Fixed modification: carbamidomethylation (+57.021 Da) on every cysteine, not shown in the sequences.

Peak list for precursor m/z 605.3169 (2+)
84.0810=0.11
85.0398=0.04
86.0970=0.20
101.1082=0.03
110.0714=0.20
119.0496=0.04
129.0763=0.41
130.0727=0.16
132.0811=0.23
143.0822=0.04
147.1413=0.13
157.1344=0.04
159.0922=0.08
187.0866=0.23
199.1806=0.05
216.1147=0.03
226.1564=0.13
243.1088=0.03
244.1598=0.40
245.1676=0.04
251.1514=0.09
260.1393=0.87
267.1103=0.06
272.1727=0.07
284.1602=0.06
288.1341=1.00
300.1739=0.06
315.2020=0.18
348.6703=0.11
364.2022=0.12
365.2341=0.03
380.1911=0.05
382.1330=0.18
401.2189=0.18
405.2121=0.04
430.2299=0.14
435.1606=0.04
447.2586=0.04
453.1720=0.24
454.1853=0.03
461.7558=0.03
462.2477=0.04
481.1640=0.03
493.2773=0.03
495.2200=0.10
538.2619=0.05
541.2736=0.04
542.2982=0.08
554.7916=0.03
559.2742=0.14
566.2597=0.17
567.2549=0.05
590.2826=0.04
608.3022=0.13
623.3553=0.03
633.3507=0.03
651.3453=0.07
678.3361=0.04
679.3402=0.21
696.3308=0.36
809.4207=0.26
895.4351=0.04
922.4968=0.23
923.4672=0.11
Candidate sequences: {"TWLLHEDAPK": "99%"}
Modified residues: none
Elemental formula: C56H84N14O16
Precursor error: +0.2 ppm
Measured neutral mass: 1208.619 Da
Ion assignments:
84.0810=0.11 (imm K-NH3)
85.0398=0.04 (unassigned)
86.0970=0.20 (imm L/I)
101.1082=0.03 (imm K)
110.0714=0.20 (imm H)
119.0496=0.04 (unassigned)
129.0763=0.41 (unassigned)
130.0727=0.16 (unassigned)
132.0811=0.23 (unassigned)
143.0822=0.04 (unassigned)
147.1413=0.13 (unassigned)
157.1344=0.04 (unassigned)
159.0922=0.08 (imm W)
187.0866=0.23 (unassigned)
199.1806=0.05 (unassigned)
216.1147=0.03 (unassigned)
226.1564=0.13 (y2-H2O)
243.1088=0.03 (unassigned)
244.1598=0.40 (unassigned)
245.1676=0.04 (unassigned)
251.1514=0.09 (int LH)
260.1393=0.87 (a2)
267.1103=0.06 (int HE)
272.1727=0.07 (unassigned)
284.1602=0.06 (unassigned)
288.1341=1.00 (b2)
300.1739=0.06 (unassigned)
315.2020=0.18 (y3)
348.6703=0.11 (y6++)
364.2022=0.12 (unassigned)
365.2341=0.03 (unassigned)
380.1911=0.05 (int LHE)
382.1330=0.18 (int HED)
401.2189=0.18 (b3)
405.2121=0.04 (y7++)
430.2299=0.14 (y4)
435.1606=0.04 (unassigned)
447.2586=0.04 (unassigned)
453.1720=0.24 (int HEDA)
454.1853=0.03 (unassigned)
461.7558=0.03 (y8++)
462.2477=0.04 (unassigned)
481.1640=0.03 (unassigned)
493.2773=0.03 (int LLHE)
495.2200=0.10 (int LHED)
538.2619=0.05 (unassigned)
541.2736=0.04 (unassigned)
542.2982=0.08 (unassigned)
554.7916=0.03 (y9++)
559.2742=0.14 (y5)
566.2597=0.17 (unassigned)
567.2549=0.05 (unassigned)
590.2826=0.04 (unassigned)
608.3022=0.13 (unassigned)
623.3553=0.03 (unassigned)
633.3507=0.03 (b5-H2O)
651.3453=0.07 (unassigned)
678.3361=0.04 (unassigned)
679.3402=0.21 (unassigned)
696.3308=0.36 (y6)
809.4207=0.26 (y7)
895.4351=0.04 (b7)
922.4968=0.23 (y8)
923.4672=0.11 (unassigned)

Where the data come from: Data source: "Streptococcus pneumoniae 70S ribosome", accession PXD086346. Sample origin: Streptococcus pneumoniae TIGR4. Sample conditions: strain: TIGR4; material: purified 70S ribosome; genotype: wild type; extract: in-gel trypsin digest, three gel slices. enzyme=trypsin. Data were collected on Q Exactive HF.